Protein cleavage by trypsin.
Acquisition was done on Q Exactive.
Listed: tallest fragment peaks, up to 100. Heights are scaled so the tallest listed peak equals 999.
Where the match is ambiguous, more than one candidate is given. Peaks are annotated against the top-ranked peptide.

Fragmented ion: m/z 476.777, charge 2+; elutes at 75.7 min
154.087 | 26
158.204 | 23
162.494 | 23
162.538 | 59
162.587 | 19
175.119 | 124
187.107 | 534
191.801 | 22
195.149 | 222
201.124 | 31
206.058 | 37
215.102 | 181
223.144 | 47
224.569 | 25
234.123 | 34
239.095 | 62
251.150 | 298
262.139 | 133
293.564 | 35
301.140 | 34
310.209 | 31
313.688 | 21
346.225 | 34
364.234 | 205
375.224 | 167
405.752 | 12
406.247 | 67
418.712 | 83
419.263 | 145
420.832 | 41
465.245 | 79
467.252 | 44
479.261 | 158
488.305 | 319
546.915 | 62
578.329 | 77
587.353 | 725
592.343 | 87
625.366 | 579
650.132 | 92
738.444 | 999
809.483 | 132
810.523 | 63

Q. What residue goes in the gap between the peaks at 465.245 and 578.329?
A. The difference is 113.084, which corresponds to leucine or isoleucine (L/I), residue mass 113.084.

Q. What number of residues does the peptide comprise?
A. Number of residues: 8.

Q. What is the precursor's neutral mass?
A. M = (m/z − 1.00728) × 2 = 951.539 Da.

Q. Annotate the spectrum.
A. 262.139 (y2 +DK), 375.224 (y3 +L), 488.305 (y4 +L), 625.366 (y5 +H), 738.444 (y6 +L), 419.263 (y7++ +V), 215.102 (b2 +DV), 465.245 (b4 +LH), 578.329 (b5 +L), 187.107 (a2), 251.150 (LH internal), 364.234 (LHL internal), 479.261 (HLLD internal)

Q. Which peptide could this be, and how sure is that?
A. DVLHLLDK
Probability correct: 99%

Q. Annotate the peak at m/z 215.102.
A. m/z 215.102 corresponds to b2, i.e. the first 2 residues (DV), charge 1+.

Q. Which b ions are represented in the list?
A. b2, b4 and b5.

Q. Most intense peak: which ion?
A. Ion: y6. m/z: 738.444. Corresponds to the last 6 residues (LHLLDK), charge 1+.

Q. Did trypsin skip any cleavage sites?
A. It has none.